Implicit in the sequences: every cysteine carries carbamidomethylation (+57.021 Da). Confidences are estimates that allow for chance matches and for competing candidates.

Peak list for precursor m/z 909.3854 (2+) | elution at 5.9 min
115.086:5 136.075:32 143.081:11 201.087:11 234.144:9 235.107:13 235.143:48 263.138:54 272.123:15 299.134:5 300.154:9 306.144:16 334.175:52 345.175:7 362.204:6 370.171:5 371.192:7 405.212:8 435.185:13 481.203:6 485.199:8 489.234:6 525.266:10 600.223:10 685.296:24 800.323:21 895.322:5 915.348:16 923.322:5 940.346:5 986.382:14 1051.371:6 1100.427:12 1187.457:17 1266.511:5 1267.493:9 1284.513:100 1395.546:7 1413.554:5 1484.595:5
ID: VYAAEPSNADDCYQSK [0.99]
Formula: C76H112N20O30S
Calculated mass: 1816.7574 Da
Precursor error: -0.6 ppm
Explained intensity: 92%
Bond coverage: 13 of 15
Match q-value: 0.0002
Order not shown by the fragments: V1-Y2, S15-K16
Peak labels: 115.086: internal-AA-CO, 136.075: immonium Y, 143.081: internal-AA, 201.087: internal-AE, 234.144: y2, 235.107: internal-YA, 235.143: a2, 263.138: b2, 272.123: internal-AAE, 299.134: internal-PSN, 306.144: internal-YAA, 334.175: b3, 345.175: y3-NH3, 362.204: y3, 370.171: internal-PSNA, 405.212: b4, 435.185: internal-YAAE, 485.199: internal-PSNAD, 525.266: y4, 600.223: internal-PSNADD, 685.296: y5, 800.323: y6, 915.348: y7, 986.382: y8, 1100.427: y9, 1187.457: y10, 1266.511: y11-H2O, 1267.493: y11-NH3, 1284.513: y11, 1395.546: y12-H2O, 1413.554: y12, 1484.595: y13

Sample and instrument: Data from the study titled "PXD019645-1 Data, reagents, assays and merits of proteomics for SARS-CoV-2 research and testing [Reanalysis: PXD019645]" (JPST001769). Enzyme: trypsin. Spectrometer: Orbitrap Fusion Lumos.